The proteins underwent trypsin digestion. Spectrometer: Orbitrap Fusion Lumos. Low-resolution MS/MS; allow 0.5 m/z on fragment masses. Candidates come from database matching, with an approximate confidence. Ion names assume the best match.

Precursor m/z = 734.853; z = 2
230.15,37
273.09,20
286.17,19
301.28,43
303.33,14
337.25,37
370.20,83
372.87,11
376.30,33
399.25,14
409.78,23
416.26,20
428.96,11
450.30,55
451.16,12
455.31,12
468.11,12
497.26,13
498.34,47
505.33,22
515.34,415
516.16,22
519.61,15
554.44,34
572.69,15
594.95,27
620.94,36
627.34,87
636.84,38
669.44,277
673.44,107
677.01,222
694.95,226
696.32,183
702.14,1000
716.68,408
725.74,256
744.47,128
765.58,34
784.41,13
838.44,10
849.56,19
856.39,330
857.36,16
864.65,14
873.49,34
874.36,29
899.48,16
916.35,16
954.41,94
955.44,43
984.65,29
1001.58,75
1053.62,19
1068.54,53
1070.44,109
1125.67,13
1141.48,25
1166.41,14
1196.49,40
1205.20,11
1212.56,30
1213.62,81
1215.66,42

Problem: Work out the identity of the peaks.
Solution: y4 = 416.26; y5 = 515.34; y8 = 744.47; y9 = 873.49; y10 = 1001.58; b1 = 301.28; b7 = 954.41; y7-H2O = 669.44; y10-NH3 = 984.65; y11-H3PO4 = 1070.44; b2-H3PO4 = 370.20; b2-H2O = 450.30; b4-H3PO4 = 627.34; b7-H3PO4 = 856.39; b9-H3PO4 = 1068.54; b10-H3PO4 = 1125.67; p-H2O^2+ = 725.74; b2-H2O 13C = 451.16; y5 13C = 516.16; b7-H3PO4 13C = 857.36

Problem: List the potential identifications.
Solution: (+229.16)-AS(+79.97)QEGGDVLGAR
Estimated confidence: 99%